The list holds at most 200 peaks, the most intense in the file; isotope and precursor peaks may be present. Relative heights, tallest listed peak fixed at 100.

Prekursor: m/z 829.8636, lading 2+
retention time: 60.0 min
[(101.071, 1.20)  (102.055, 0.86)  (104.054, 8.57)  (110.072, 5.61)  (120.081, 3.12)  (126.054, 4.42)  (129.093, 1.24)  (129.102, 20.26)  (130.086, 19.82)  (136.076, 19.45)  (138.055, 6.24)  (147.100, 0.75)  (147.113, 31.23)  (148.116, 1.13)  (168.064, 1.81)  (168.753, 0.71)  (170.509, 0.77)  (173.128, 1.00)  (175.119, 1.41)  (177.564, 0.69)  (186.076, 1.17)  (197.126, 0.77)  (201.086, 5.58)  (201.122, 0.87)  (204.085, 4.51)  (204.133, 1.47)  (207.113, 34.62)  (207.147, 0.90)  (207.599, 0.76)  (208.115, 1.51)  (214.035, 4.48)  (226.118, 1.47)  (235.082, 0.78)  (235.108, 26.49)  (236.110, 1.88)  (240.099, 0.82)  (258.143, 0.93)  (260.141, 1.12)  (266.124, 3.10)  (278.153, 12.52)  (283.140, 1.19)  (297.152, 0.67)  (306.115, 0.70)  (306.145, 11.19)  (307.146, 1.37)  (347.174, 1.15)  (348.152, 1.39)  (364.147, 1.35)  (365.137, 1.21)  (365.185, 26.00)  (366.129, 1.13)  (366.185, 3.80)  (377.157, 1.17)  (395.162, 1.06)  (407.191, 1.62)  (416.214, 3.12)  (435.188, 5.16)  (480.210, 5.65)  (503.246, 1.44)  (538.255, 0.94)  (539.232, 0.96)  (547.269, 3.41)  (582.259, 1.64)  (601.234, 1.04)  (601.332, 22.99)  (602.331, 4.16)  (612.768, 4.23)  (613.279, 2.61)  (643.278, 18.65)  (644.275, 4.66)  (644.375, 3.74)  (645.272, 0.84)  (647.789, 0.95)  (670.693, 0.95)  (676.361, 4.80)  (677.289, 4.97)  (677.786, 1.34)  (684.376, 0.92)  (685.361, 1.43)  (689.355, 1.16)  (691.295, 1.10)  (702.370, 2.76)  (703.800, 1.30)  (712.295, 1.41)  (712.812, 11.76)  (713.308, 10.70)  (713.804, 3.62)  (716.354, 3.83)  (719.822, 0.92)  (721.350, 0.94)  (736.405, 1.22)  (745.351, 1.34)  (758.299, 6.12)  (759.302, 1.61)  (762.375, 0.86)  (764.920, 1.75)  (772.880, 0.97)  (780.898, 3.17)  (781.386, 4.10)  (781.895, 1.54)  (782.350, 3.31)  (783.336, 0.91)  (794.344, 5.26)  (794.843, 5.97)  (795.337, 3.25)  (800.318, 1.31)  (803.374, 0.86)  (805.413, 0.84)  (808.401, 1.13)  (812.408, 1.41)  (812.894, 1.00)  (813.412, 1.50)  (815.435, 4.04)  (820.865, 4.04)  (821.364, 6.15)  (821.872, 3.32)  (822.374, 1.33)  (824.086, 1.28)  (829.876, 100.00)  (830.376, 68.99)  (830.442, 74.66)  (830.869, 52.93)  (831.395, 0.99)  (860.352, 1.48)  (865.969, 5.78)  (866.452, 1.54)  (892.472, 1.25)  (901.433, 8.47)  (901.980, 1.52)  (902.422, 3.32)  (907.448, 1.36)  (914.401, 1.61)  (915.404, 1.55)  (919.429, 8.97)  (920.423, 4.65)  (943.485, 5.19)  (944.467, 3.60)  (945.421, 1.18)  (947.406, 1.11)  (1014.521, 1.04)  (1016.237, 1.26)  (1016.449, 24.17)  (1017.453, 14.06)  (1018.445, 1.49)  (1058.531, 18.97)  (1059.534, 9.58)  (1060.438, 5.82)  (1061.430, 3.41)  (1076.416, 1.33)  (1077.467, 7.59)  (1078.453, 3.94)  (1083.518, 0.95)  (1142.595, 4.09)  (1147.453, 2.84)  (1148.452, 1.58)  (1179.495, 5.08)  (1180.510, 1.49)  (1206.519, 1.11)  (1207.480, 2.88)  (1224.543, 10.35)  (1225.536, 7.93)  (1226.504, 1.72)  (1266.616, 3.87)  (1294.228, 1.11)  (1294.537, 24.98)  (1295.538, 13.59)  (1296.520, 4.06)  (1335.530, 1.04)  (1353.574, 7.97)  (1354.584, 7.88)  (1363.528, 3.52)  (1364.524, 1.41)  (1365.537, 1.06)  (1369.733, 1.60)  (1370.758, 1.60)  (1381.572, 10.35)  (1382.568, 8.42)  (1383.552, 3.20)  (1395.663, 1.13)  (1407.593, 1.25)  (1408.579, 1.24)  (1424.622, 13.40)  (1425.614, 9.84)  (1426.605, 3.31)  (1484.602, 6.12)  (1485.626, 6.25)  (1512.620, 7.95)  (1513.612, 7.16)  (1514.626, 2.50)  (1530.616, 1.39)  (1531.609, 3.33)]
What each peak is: 102.055 -> imm E, 104.054 -> imm M, 120.081 -> imm F, 129.102 -> y1-H2O, 130.086 -> y1-NH3, 136.076 -> imm Y, 147.113 -> y1, 148.116 -> y1 isotope, 201.086 -> int AE, 207.113 -> a2, 208.115 -> a2 isotope, 235.108 -> b2, 236.110 -> b2 isotope, 260.141 -> y2-H2O, 278.153 -> y2, 306.145 -> b3, 307.146 -> b3 isotope, 347.174 -> y3-H2O, 365.185 -> y3, 366.129 -> int YDS, 366.185 -> y3 isotope, 407.191 -> a4, 435.188 -> b4, 480.210 -> y4, 539.232 -> y8 2+, 582.259 -> b5, 612.768 -> y9 2+, 643.278 -> y5, 677.289 -> y10 2+, 677.786 -> y10 2+ isotope, 691.295 -> b11 2+, 703.800 -> y11-H2O 2+, 712.812 -> y11 2+, 713.308 -> y11 2+ isotope, 713.804 -> y11 2+ 2nd isotope, 758.299 -> y6, 759.302 -> y6 isotope, 794.344 -> y12 2+, 794.843 -> y12 2+ isotope, 795.337 -> y12 2+ 2nd isotope, 820.865 -> prec-H2O 2+, 821.364 -> prec-H2O 2+ isotope, 821.872 -> prec-H2O 2+ 2nd isotope, 822.374 -> prec-H2O 2+ 3rd isotope, 901.433 -> b7, 914.401 -> y7, 915.404 -> y7 isotope, 1016.449 -> b8, 1017.453 -> b8 isotope, 1060.438 -> y8-NH3, 1077.467 -> y8, 1179.495 -> b9, 1206.519 -> y9-H2O, 1224.543 -> y9, 1225.536 -> y9 isotope, 1294.537 -> b10, 1295.538 -> b10 isotope, 1353.574 -> y10, 1354.584 -> y10 isotope, 1381.572 -> b11, 1382.568 -> b11 isotope, 1407.593 -> y11-NH3, 1424.622 -> y11, 1425.614 -> y11 isotope, 1512.620 -> b12, 1513.612 -> b12 isotope, 1514.626 -> b12 2nd isotope
Candidates, best first:
1. AYAEFYRN(deam)YDSMK, probability 99%
Modifications: deamidation on N8; Formula: C75H103N17O24S; Theoretical neutral mass: 1657.7083 Da; Precursor mass error: +2.6 ppm; Backbone bonds with an ion: 12 of 12; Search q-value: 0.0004; From protein: Cytochrome c oxidase subunit 6C (Cox6c, Q9CPQ1); Position in protein: 49-61; Stretches of unproven order: none

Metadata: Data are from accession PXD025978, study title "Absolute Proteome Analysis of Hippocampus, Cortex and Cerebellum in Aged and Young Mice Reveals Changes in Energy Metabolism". Sample origin: Mus musculus. Sample details: strain: C57BL/10J; extract: SDS lysate, MED FASP LysC and trypsin digest. The digesting enzyme was trypsin. The measurements used Q Exactive HF as the mass spectrometer and HCD for fragmentation.